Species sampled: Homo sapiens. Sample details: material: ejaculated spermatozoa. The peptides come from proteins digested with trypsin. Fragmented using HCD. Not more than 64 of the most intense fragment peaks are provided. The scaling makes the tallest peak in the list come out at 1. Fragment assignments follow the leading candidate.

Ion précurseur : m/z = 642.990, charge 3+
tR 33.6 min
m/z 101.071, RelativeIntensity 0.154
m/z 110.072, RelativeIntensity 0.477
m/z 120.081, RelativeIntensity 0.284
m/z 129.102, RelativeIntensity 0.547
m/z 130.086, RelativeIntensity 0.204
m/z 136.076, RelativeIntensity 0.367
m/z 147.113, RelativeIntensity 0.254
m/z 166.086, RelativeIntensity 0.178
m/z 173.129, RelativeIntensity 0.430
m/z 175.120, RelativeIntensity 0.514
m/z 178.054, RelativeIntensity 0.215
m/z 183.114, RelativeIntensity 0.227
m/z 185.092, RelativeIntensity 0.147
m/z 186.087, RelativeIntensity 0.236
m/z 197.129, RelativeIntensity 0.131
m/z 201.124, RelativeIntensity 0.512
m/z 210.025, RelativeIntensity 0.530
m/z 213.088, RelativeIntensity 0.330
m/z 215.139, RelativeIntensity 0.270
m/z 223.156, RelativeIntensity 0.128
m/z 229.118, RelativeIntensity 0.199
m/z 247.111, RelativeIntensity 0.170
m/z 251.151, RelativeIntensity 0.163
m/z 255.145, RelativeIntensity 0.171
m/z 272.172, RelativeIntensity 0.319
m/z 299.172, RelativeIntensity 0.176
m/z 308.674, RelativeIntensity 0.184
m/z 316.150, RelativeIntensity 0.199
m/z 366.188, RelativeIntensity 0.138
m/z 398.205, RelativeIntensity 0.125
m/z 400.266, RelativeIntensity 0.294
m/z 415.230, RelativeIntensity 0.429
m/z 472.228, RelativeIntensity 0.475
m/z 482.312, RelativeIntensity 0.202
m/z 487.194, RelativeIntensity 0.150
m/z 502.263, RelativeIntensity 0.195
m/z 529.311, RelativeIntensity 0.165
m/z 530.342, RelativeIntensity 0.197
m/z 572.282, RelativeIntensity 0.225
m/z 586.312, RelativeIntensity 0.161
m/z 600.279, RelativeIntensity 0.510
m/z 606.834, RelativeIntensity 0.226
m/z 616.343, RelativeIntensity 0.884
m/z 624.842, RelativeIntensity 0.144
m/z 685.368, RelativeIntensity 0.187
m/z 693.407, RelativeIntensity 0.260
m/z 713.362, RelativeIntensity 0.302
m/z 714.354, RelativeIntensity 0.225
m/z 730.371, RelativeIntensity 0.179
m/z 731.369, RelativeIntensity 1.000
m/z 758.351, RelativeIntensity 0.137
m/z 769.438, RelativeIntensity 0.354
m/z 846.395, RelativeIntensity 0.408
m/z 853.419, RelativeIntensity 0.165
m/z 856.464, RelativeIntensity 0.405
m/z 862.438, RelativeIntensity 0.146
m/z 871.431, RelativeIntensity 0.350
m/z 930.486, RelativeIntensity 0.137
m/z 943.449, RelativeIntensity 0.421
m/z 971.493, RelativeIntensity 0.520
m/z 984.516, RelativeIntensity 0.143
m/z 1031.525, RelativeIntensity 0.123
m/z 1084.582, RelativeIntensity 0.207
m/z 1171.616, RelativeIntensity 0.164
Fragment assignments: 175.120 [y1], 272.172 [y2], 400.266 [y3], 529.311 [y4], 616.343 [y5], 308.674 [y5^2+], 731.369 [y6], 366.188 [y6^2+], 846.395 [y7], 943.449 [y8], 472.228 [y8^2+], 229.118 [b2], 316.150 [b3], 600.279 [b5], 713.362 [b6], 871.431 [b8], 984.516 [b9], 255.145 [y2-NH3], 853.419 [b8-H2O], 201.124 [a2], 572.282 [a5], 685.368 [a6], 185.092 [int PD-CO], 197.129 [int IT-H2O], 213.088 [int PD], 215.139 [int IT], 223.156 [int HI-CO], 251.151 [int HI], 487.194 [int DSFH], 110.072 [imm(H)], 120.081 [imm(F)]
Best hit: IDSFHITGLPDN(deam)SEKPR (confident)
Mods: deamidation on N12
Formula: C84H131N23O29
Calculated mass: 1925.9483 Da
Matched intensity: 54%
Order not fixed by the main ion series: I1-D2, F4-H5, T7-G8